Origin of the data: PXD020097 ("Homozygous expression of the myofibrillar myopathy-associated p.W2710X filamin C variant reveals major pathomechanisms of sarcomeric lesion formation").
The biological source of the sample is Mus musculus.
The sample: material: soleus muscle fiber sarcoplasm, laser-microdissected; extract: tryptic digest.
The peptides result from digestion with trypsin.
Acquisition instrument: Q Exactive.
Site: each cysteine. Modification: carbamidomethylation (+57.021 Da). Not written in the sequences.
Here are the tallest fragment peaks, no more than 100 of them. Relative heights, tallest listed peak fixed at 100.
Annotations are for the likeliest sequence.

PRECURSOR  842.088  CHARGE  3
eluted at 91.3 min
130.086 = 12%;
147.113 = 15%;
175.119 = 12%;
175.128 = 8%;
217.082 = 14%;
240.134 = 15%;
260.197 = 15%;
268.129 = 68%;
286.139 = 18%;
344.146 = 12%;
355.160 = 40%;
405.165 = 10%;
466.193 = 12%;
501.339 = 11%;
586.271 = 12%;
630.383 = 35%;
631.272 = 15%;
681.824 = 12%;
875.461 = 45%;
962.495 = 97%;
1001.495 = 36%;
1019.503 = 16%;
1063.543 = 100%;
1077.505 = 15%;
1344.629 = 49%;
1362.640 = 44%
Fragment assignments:
147.113	y1+ +K
260.197	y2+ +I
501.339	y4+ +QI
630.383	y5+ +E
875.461	y7+ +NM
962.495	y8+ +S
1063.543	y9+ +T
286.139	b2+ +EK[Formyl]
1019.503	b8+
1362.640	b11+ +LDD
681.824	b11++
130.086	y1-NH3+
268.129	b2-H2O+
355.160	b3-H2O+
631.272	b5-H2O+
1001.495	b8-H2O+
1344.629	b11-H2O+
217.082	int. SE
344.146	int. LDD
What it could be:
#1 EK[Formyl]SEFKLELDDVTSNMEQIIK (low, 55%)
#2 [Formyl]-EKSEFKLELDDVTSNMEQIIK (very low, 35%)
The peaks do not settle the modification site.
Observed mass: 2523.242 Da